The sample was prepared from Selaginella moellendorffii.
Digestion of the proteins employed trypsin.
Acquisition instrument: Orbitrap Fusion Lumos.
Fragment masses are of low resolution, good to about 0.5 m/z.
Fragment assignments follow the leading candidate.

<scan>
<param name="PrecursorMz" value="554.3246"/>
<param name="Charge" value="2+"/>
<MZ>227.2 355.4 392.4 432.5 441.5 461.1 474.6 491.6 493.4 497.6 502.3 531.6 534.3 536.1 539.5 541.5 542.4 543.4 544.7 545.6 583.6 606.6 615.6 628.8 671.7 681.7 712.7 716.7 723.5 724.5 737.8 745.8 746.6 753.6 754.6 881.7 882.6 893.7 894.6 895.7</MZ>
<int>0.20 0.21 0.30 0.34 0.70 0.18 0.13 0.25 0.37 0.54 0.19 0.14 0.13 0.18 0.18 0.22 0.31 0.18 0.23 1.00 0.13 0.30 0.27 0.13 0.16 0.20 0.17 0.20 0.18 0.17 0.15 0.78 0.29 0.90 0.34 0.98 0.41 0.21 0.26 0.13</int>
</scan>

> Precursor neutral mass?
Multiplying (m/z − 1.00728) by 2 gives a neutral mass of 1106.635 Da.

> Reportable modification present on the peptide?
No modifications to list.

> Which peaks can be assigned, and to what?
227.2  b2
355.4  b3
392.4  y4
441.5  y8^2+
493.4  y5
502.3  b4
545.6  precursor-H2O^2+
606.6  y6
615.6  b5
716.7  b6
753.6  y7
754.6  y7 13C
881.7  y8
882.6  y8 13C

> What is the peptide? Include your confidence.
LLQFITGTSK (prob. 99%)

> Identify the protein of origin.
HECT-type E3 ubiquitin transferase (UPL1-1, D8T159), residues 3468 to 3477 (other genes whose proteins hold it: 1).